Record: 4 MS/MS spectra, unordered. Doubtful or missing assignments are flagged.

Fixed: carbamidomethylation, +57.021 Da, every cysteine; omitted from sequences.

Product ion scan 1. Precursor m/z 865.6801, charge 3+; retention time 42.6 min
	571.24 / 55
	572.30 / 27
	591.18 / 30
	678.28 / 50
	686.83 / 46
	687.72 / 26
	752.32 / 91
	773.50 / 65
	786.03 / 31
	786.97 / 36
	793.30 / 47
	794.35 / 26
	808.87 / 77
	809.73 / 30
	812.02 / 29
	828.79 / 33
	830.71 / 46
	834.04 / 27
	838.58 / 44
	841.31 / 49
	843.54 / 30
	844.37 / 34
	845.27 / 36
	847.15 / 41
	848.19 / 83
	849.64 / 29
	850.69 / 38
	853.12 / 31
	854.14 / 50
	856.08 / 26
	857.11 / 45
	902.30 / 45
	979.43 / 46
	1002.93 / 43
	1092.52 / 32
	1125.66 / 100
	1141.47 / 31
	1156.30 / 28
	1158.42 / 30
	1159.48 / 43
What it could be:
#1 CDFCSNNEESFILDADSNMGNR [90%]
PTMs: only the fixed ones | Formula: C103H155N31O42S3 | Precursor mass error: +3.0 ppm | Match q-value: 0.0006
Matched peaks: y5 591.18, y6 678.28, b12++ 752.32, y7 793.30, y7 M+1 794.35, b13++ 808.87, y15++ 849.64, b15++ 902.30, y9 979.43, b17++ 1002.93, y10 1092.52, b19++ 1125.66, b9 1156.30

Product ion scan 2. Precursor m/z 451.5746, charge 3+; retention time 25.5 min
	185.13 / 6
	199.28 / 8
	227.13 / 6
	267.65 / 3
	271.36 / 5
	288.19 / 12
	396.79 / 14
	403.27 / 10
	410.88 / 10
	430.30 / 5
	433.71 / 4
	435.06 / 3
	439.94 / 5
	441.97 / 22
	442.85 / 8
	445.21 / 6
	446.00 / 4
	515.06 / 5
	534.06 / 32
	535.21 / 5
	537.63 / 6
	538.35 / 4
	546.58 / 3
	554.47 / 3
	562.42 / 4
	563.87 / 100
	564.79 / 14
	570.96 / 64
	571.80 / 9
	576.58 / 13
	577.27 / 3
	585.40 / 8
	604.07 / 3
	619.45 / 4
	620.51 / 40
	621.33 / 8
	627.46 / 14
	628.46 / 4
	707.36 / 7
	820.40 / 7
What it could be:
#1 LIDFSNSVKDSK [90%]
PTMs: none | Formula: C59H97N15O21 | Precursor mass error: +2.7 ppm | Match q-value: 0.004
Matched peaks: a2 199.28, y10++ 563.87, y5 or b5 576.58, b11++ 604.07, y11++ 620.51

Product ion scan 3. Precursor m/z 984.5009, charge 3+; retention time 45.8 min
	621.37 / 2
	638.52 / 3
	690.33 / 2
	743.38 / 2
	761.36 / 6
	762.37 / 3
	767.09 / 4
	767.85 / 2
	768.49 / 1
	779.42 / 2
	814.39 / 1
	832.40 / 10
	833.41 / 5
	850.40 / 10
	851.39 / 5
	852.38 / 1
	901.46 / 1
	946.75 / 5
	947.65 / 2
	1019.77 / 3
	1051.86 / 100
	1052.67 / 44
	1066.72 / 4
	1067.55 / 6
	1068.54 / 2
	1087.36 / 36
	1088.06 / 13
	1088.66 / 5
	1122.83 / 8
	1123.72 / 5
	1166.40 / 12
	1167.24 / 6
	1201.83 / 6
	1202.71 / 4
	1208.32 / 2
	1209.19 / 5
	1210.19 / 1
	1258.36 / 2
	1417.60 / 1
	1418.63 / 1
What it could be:
#1 SYWLASAAPLPMM(+15.99)PLSEEAIRPYVSR [55%]
#2 SYWLASAAPLPM(+15.99)MPLSEEAIRPYVSR [35%]
Matched peaks (first sequence): b6-H2O 690.33, b7-H2O 761.36, b7-H2O M+1 762.37, b14++ 767.09, b7 779.42, y14++ or b8-H2O 832.40, b8 850.40, b8 M+1 851.39, y16++ 946.75, y18++ 1051.86, y19++ 1087.36, b20++ 1088.06, y20++ 1122.83, y21++ or b21++ 1166.40

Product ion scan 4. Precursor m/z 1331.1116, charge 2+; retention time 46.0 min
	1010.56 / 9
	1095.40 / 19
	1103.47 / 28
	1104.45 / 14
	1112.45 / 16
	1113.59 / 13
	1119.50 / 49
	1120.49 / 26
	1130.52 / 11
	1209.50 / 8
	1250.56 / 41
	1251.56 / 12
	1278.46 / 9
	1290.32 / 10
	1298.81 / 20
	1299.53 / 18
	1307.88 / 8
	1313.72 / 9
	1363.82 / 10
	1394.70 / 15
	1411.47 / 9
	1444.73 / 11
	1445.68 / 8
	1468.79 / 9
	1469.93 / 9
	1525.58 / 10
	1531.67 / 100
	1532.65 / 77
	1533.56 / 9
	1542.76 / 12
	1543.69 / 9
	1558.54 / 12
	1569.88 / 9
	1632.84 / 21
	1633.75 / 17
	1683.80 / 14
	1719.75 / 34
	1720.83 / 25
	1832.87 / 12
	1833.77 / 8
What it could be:
#1 NDYSYWLSTPALMPM(+15.99)NM(+15.99)APITGR [85%]
PTMs: oxidation on M15 and oxidation on M17 | Formula: C117H177N29O36S3 | Precursor mass error: +0.5 ppm
Matched peaks: b9-H2O 1112.45, y10 1119.50, y10 M+1 1120.49, b9 1130.52, b10-H2O 1209.50, y11 1250.56, y11 M+1 1251.56, y12 1363.82, b12-NH3 1394.70, b12 1411.47, y14 1531.67, y14 M+1 1532.65, b13 1542.76, b13 M+1 1543.69, y15 1632.84, y15 M+1 1633.75, y16 1719.75, y16 M+1 1720.83, y17 1832.87, y17 M+1 1833.77

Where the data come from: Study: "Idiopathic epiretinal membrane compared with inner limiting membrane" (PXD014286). Derived from Homo sapiens. Membranes lysed in SDC/DTT/TEAB, filter-aided digestion with trypsin, SDC removed by ethyl acetate extraction; label-free nLC-MS/MS on Orbitrap Fusion with 50 cm C18 column, 60 min gradient, ion-trap CID MS2. Proteolysis was carried out with trypsin. The peptide ions were fragmented by CID; the mass spectrometer was Orbitrap Fusion. Fragment m/z values are accurate only to about 0.5.